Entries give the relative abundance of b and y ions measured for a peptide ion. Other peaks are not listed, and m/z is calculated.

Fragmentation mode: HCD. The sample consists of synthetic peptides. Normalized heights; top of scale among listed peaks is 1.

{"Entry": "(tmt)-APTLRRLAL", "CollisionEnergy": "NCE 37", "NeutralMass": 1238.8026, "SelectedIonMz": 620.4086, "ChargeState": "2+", "data": [[203.139, 0.01, "y2"], [301.207, 0.24, "b1"], [384.750, 0.02, "b5²⁺"], [462.801, 0.08, "b6²⁺"], [470.309, 0.07, "y8²⁺"], [472.324, 0.08, "y4"], [499.308, 0.04, "b3"], [519.343, 0.03, "b7²⁺"], [554.861, 0.10, "b8²⁺"], [612.392, 1.00, "b4"], [628.425, 0.01, "y5"], [768.493, 0.02, "b5"], [939.610, 0.11, "y8"]]}

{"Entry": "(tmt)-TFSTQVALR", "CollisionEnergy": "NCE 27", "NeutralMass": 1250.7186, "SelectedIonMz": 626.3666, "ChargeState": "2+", "data": [[175.119, 1.00, "y1"], [288.203, 0.05, "y2"], [331.218, 0.44, "b1"], [359.240, 0.07, "y3"], [458.309, 0.04, "y4"], [478.286, 0.13, "b2"], [565.318, 0.08, "b3"], [586.367, 0.04, "y5"], [666.366, 0.05, "b4"], [687.415, 0.06, "y6"], [774.447, 0.09, "y7"], [794.425, 0.20, "b5"], [893.493, 0.15, "b6"], [921.515, 0.17, "y8"], [964.530, 0.21, "b7"], [1077.614, 0.17, "b8"]]}

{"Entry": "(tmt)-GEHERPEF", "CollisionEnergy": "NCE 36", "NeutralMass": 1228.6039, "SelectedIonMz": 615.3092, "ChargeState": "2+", "data": [[341.672, 0.16, "b4²⁺"], [392.182, 0.40, "y3"], [416.234, 0.34, "b2"], [419.722, 1.00, "b5²⁺"], [468.248, 0.09, "b6²⁺"], [532.770, 0.53, "b7²⁺"], [548.283, 0.24, "y4"], [553.293, 0.28, "b3"], [677.325, 0.11, "y5"], [682.336, 0.37, "b4"], [814.384, 0.29, "y6"]]}

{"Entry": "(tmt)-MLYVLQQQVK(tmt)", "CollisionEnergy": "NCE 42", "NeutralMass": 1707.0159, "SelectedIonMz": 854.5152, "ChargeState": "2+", "data": [[361.211, 1.00, "b1"], [376.276, 0.59, "y1"], [474.295, 0.91, "b2"], [603.403, 0.16, "y3"], [637.358, 0.94, "b3"], [731.461, 0.12, "y4"], [736.427, 0.54, "b4"], [849.511, 0.19, "b5"], [859.520, 0.08, "y5"], [972.604, 0.08, "y6"], [977.569, 0.08, "b6"], [1071.672, 0.03, "y7"], [1105.628, 0.03, "b7"], [1233.686, 0.02, "b8"], [1234.736, 0.02, "y8"]]}

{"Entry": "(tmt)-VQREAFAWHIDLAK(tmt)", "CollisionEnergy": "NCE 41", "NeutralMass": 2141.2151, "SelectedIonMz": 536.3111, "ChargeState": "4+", "data": [[224.160, 0.02, "y2²⁺"], [307.203, 0.08, "b3²⁺"], [329.239, 0.10, "b1"], [371.724, 0.06, "b4²⁺"], [376.276, 0.66, "y1"], [394.899, 0.01, "y8³⁺"], [407.243, 0.09, "b5²⁺"], [443.922, 0.09, "y9³⁺"], [447.313, 0.90, "y2"], [452.245, 0.10, "b9³⁺"], [457.297, 0.08, "b2"], [463.287, 0.04, "y6²⁺"], [480.777, 0.38, "b6²⁺"], [489.940, 0.01, "b10³⁺"], [516.295, 1.00, "b7²⁺"], [528.282, 0.32, "b11³⁺"], [560.397, 0.65, "y3"], [591.845, 0.03, "y8²⁺"], [609.335, 0.62, "b8²⁺"], [665.379, 0.02, "y9²⁺"], [675.424, 0.87, "y4"], [677.865, 0.16, "b9²⁺"], [788.508, 0.16, "y5"], [791.920, 0.05, "b11²⁺"], [813.478, 0.02, "b5"], [925.567, 0.01, "y6"], [960.546, 0.03, "b6"], [1031.583, 0.19, "b7"], [1217.663, 0.08, "b8"]]}

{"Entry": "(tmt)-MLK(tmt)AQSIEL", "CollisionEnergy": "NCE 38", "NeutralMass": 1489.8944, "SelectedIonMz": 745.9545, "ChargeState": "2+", "data": [[132.102, 0.02, "y1"], [261.145, 0.02, "y2"], [361.211, 0.19, "b1"], [451.799, 0.14, "b4²⁺"], [474.295, 0.09, "b2"], [515.828, 0.53, "b5²⁺"], [559.344, 1.00, "b6²⁺"], [615.886, 0.38, "b7²⁺"], [680.407, 0.51, "b8²⁺"], [831.553, 0.04, "b3"], [902.590, 0.04, "b4"], [1017.614, 0.05, "y7"], [1030.648, 0.04, "b5"], [1117.680, 0.03, "b6"], [1130.698, 0.06, "y8"]]}

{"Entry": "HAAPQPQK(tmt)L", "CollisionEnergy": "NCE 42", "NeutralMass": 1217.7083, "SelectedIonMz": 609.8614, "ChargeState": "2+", "data": [[209.103, 0.87, "b2"], [280.140, 0.22, "b3"], [357.739, 0.03, "y4²⁺"], [489.360, 0.18, "y2"], [505.252, 0.02, "b5"], [617.418, 0.07, "y3"], [714.471, 1.00, "y4"], [842.530, 0.03, "y5"], [939.582, 0.19, "y6"], [1010.620, 0.08, "y7"], [1081.657, 0.03, "y8"]]}

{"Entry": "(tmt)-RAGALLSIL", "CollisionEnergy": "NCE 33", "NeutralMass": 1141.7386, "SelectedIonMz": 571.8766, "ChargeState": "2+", "data": [[132.102, 0.04, "y1"], [245.186, 0.13, "y2"], [293.187, 0.01, "b4²⁺"], [332.218, 0.01, "y3"], [349.729, 0.07, "b5²⁺"], [386.271, 0.02, "b1"], [406.271, 0.22, "b6²⁺"], [449.787, 1.00, "b7²⁺"], [506.329, 0.66, "b8²⁺"], [585.367, 0.02, "b4"], [698.451, 0.06, "b5"], [811.535, 0.10, "b6"], [898.567, 0.25, "b7"], [1011.651, 0.03, "b8"]]}